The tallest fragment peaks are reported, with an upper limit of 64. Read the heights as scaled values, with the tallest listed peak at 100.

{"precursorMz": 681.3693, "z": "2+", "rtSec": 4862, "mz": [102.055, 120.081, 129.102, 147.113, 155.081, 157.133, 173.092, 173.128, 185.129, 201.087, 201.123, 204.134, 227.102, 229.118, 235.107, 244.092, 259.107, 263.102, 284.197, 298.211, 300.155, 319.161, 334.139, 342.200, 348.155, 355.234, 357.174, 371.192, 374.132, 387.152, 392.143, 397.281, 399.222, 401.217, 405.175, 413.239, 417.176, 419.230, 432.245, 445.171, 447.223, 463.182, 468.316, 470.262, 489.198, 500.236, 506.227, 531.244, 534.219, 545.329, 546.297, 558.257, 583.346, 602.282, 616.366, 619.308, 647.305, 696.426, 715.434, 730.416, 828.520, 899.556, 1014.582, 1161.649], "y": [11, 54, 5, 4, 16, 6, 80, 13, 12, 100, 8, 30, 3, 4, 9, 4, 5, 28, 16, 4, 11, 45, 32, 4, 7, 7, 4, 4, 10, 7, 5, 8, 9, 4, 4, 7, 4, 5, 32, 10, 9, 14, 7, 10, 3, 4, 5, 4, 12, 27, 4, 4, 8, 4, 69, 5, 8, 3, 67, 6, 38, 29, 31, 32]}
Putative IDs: {"AEFDALVALIDGK": "confident, 99%"}
Modified residues: none | Chemical formula: C62H100N14O20 | Monoisotopic mass: 1360.7238 Da | Explained intensity: 87% | Backbone bonds with an ion: 11 of 12 | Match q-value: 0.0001 | Protein match: PPPDE domain-containing protein (PSYICH_LOCUS9879, A0A9P0GHG8) | Residues whose order the peaks leave open: A1-E2
Annotation: {"201.087": "b_2+", "173.092": "a_2+", "616.366": "y_6+", "715.434": "y_7+", "120.081": "immonium F", "319.161": "y_3+", "828.520": "y_8+", "432.245": "y_4+", "334.139": "internal-FDA", "1161.649": "y_11+", "1014.582": "y_10+", "204.134": "y_2+", "899.556": "y_9+", "263.102": "internal-FD", "545.329": "y_5+", "284.197": "internal-ALV", "463.182": "b_4+", "534.219": "b_5+", "185.129": "internal-AL", "102.055": "immonium E", "300.155": "internal-DAL", "445.171": "b_4-H2O+", "374.132": "internal-EFD-H2O", "447.223": "internal-FDAL", "235.107": "internal-FD-CO", "399.222": "internal-DALV", "201.123": "internal-ID-CO", "397.281": "internal-LVAL", "647.305": "b_6+", "348.155": "b_3+", "413.239": "internal-ALID", "355.234": "internal-ALVA", "157.133": "internal-AL-CO", "129.102": "y_1-H2O+", "619.308": "a_6+", "506.227": "a_5+", "392.143": "internal-EFD", "342.200": "internal-LID", "298.211": "internal-ALI", "229.118": "internal-ID", "147.113": "y_1+"}

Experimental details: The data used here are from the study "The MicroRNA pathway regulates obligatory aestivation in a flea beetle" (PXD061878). The sample comes from Psylliodes chrysocephalus. Enzymatic digestion was performed using trypsin. MS instrument: Q Exactive | fragmentation: HCD.